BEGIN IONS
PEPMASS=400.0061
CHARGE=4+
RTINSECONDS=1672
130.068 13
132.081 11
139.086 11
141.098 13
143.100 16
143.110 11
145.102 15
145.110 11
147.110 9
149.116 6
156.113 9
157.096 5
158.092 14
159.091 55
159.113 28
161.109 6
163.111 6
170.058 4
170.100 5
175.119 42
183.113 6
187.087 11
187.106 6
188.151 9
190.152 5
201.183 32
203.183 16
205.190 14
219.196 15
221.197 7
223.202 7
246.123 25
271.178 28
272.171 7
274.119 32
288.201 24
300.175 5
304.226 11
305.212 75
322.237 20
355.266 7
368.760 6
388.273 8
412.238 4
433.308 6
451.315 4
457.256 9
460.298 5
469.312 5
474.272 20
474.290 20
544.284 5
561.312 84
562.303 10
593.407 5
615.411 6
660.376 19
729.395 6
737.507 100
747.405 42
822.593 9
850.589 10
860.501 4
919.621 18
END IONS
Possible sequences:
1. (+304.21)-K(+304.21)ISVSWLR - 0.99
Modified residues: an iTRAQ 8-plex tag on the N-terminus and an iTRAQ 8-plex tag on K1
Formula: C60[13C]14H125N19[15N]2O17
Mass error: -1.2 ppm
Bonds covered: 7 of 7
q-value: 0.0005
Protein match: Ig-like domain-containing protein (A0ABI7Y275)
Protein's organism: Felis catus
Peak assignments: 175.119 [y1] | 288.201 [y2] | 474.290 [y3] | 561.312 [y4] | 660.376 [y5] | 747.405 [y6] | 860.501 [y7] | 737.507 [b1] | 850.589 [b2] | 469.312 [b3^2+] | 158.092 [y1-NH3] | 271.178 [y2-NH3] | 457.256 [y3-NH3] | 544.284 [y4-NH3] | 729.395 [y6-H2O] | 919.621 [b3-H2O] | 822.593 [a2] | 159.113 [internal-SV-CO] | 187.106 [internal-SV] | 246.123 [internal-SW-CO] | 274.119 [internal-SW] | 159.091 [immonium W] | 305.212 [cleaved tag]

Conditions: The sample is from Felis catus. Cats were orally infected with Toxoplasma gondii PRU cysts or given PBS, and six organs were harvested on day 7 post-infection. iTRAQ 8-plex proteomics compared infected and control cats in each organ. Proteins were digested with trypsin. Acquired on TripleTOF 5600.